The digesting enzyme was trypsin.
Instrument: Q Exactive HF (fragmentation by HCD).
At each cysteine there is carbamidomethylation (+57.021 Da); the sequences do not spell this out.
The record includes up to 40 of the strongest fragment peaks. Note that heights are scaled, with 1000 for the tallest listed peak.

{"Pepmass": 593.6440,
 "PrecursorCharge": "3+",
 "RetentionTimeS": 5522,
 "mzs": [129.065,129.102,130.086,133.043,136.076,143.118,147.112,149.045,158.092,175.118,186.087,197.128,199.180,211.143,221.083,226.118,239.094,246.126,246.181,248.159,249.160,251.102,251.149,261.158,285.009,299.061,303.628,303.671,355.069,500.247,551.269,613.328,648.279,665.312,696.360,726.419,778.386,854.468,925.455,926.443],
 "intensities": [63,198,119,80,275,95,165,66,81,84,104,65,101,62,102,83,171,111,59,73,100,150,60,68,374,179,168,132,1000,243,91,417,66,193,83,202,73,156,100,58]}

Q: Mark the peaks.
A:
147.112,y1 +K
248.159,y2 +T
551.269,y5 +SSE
665.312,y6 +N
778.386,y7 +I
925.455,y8 +F
500.247,b4
613.328,b5 +L
726.419,b6 +L
854.468,b7 +Q
129.102,y1-18
130.086,y1-17
648.279,y6-17

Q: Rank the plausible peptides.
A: RVEDLLQFINSSETK
Estimated probability: 99%